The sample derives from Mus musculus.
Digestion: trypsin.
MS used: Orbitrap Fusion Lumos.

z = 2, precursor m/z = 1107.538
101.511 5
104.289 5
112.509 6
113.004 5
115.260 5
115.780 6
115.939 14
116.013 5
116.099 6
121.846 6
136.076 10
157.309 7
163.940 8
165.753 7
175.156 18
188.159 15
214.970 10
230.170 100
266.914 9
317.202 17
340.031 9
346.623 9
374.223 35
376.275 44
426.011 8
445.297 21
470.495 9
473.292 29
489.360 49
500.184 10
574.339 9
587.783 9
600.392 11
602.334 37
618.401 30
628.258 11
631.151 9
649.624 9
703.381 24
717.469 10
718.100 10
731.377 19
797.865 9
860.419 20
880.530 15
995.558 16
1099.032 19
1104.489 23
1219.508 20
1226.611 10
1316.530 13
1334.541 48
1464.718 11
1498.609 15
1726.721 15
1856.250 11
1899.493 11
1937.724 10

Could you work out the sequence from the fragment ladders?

Precursor (2+) at m/z 1107.538: neutral mass 2213.061 Da.

In the y series, reading runs from the C-terminus and begins at water plus a proton (19.018):
y1 376.275: +357.257 = K(+229.16)
y2 489.360: +113.085 = L/I
y3 618.401: +129.041 = E
y4 717.469: +99.068 = V
y5 880.530: +163.061 = Y
y6 995.558: +115.028 = D
What is left from the last y ion to MH+: 1218.51 = a stretch of undetermined residues

With a proton (1.007) as the starting point, the b ladder from the N-terminus reads:
b1 317.202: +316.195 = S with the terminal +229.16
b2 374.223: +57.021 = G
b3 473.292: +99.069 = V
b4 602.334: +129.042 = E
b5 731.377: +129.043 = E
b6 860.419: +129.042 = E
b8 1104.489: +244.070 = a gap consistent with D + E, or M(+15.99) + P
b9 1219.508: +115.019 = D
b10 1334.541: +115.033 = D

Reading, N- to C-terminus: [+229.1629]-SGVEEE[244.070 Da]DDYVELK[+229.1629] (unresolved stretches are given as masses). Leu and Ile weigh the same, so both are written L.

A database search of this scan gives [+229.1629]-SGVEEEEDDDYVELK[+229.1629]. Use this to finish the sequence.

- ED: calculated 244.070, observed 244.070
The whole peptide comes to 2213.063 Da, against 2213.061 measured.

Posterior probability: 0.99
Interpreted peaks: {"Y immonium": 136.076, "intact tag": 230.170, "b1": 317.202, "b2": 374.223, "y1": 376.275, "a3": 445.297, "b3": 473.292, "y2": 489.360, "a4": 574.339, "y3-H2O": 600.392, "b4": 602.334, "y3": 618.401, "a5": 703.381, "y4": 717.469, "b5": 731.377, "y11-H2O++": 797.865, "b6": 860.419, "y5": 880.530, "y6": 995.558, "parent-NH3++": 1099.032, "b8": 1104.489, "b9": 1219.508, "b10-H2O": 1316.530, "b10": 1334.541}